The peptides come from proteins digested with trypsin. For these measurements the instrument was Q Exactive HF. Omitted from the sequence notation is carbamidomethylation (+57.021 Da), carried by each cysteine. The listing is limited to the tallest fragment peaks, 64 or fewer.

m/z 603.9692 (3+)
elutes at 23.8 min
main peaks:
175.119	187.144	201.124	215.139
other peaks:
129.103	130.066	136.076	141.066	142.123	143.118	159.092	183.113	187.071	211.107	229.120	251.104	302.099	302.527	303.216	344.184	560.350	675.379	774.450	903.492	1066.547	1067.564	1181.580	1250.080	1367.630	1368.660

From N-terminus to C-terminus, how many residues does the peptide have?
Length: 15 residues.

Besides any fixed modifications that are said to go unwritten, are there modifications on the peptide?
The answer is no.

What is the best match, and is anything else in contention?
1. TLEVGEDYEVDEKKR (prob. 99%)

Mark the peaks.
187.144 -> a_2 | 215.139 -> b_2 | 201.124 -> int EV-CO | 175.119 -> y_1 | 302.099 -> int GED | 136.076 -> immonium Y | 774.450 -> y_6 | 903.492 -> y_7 | 675.379 -> y_5 | 187.071 -> int GE | 344.184 -> b_3 | 211.107 -> int EV-H2O | 560.350 -> y_4 | 1066.547 -> y_8 | 1181.580 -> y_9 | 1367.630 -> y_11 | 303.216 -> y_2 | 229.120 -> int EV

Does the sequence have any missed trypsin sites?
Yes, 2: after K13 and K14.

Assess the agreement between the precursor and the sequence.
The theoretical value, m/z 603.9670, yields a relative error of +3.6 ppm.

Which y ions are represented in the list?
y1, y2, y4, y5, y6, y7, y8, y9 and y11.

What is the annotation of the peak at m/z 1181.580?
mz=1181.580; ion=y_9; description=the last 9 residues (DYEVDEKKR), charge 1+